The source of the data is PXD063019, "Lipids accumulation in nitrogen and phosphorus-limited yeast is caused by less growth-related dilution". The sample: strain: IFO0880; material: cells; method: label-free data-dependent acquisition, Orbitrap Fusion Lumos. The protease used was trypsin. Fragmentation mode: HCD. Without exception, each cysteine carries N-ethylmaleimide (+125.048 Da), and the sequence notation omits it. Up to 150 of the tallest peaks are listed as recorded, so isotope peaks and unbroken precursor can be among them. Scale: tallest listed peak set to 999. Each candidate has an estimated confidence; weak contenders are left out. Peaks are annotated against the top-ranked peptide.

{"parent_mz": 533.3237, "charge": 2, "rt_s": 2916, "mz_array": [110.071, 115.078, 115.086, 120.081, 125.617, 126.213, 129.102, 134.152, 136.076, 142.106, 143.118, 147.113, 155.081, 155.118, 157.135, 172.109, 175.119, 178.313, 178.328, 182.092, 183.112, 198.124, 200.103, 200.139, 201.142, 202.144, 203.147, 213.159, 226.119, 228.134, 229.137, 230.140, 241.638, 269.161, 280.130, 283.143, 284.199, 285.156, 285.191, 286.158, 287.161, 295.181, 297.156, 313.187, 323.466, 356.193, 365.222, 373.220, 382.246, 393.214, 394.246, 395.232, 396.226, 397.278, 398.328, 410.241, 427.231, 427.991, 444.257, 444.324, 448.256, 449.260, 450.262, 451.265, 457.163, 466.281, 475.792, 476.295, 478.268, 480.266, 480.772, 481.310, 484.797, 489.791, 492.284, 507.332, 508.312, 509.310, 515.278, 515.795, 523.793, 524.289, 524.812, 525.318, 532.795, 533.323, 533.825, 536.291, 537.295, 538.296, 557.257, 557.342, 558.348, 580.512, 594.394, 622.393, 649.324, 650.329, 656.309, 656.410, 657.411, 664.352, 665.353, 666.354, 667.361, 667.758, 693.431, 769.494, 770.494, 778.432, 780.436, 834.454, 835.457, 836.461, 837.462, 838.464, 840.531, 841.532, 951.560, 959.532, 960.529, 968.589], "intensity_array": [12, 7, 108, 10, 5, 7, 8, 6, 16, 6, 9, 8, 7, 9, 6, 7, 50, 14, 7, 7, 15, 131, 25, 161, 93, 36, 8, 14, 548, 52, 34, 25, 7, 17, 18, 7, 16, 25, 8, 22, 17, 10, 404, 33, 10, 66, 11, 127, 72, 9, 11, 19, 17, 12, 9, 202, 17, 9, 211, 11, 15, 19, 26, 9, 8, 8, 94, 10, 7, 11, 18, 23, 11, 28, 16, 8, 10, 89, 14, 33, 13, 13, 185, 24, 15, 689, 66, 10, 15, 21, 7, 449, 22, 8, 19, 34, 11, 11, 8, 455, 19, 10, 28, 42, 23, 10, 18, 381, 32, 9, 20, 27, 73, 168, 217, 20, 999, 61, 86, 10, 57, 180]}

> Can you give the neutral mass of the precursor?
It comes to 1064.633 Da, via (m/z − 1.00728) × 2.

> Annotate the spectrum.
internal QA-CO (172.11); y1 (175.12); a2 (198.12); internal QA (200.10); internal LV (213.16); b2 (226.12); a3 (269.16); b3-NH3 (280.13); internal ALV (284.20); b3 (297.16); internal QAL (313.19); y3-NH3 (356.19); y3 (373.22); a4 (382.25); b4-NH3 (393.21); b4 (410.24); y4-NH3 (427.23); y4 (444.26); y9-H2O++ (475.79); y9-H2O++ M+1 (476.30); y9++ (484.80); b5-NH3 (492.28); b5 (509.31); precursor-NH3++ (524.81); precursor-NH3++ M+1 (525.32); precursor++ (533.32); precursor++ M+1 (533.83); y5 (557.34); y5 M+1 (558.35); a6 (594.39); b6 (622.39); y6 (656.41); y6 M+1 (657.41); b7 (693.43); y7 (769.49); y7 M+1 (770.49); y8 (840.53); y8 M+1 (841.53); y9-NH3 (951.56); y9 (968.59)

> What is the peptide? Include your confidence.
PQALVLAPTR
Confidence: confident, 99%

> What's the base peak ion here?
The signal at m/z 840.531 corresponds to y8, namely the last 8 residues (ALVLAPTR), charge 1+.